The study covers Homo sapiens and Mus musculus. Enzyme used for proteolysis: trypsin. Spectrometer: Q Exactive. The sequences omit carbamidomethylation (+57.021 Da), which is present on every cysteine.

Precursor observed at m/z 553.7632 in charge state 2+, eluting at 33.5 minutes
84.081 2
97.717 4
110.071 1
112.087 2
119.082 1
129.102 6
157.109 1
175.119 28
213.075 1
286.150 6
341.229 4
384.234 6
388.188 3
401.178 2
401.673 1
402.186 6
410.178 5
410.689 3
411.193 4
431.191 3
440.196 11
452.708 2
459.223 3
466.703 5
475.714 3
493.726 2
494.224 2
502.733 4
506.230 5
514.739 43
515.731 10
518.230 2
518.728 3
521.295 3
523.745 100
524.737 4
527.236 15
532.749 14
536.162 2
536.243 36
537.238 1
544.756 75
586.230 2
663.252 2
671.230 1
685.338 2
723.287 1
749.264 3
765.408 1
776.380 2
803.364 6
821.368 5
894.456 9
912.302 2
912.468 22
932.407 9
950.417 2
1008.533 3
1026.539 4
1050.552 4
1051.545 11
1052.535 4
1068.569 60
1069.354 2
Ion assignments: 175.119 -> y1 +R | 586.230 -> y4 +PFE[+37.9469] | 723.287 -> y5 +H | 440.196 -> y6²⁺ +R | 384.234 -> b3 +VQR | 521.295 -> b4 +H | 765.408 -> b6 +PF | 932.407 -> b7 +E[+37.9469] | 466.703 -> b7²⁺ | 157.109 -> y1-H2O | 431.191 -> y6-H2O²⁺ | 544.756 -> p-H2O²⁺ | 110.071 -> imm. H | 112.087 -> imm. R-NH3
Peptide call: VQRHPFER, carrying a calcium ion in place of two protons (+37.947 Da) at an undetermined site, likely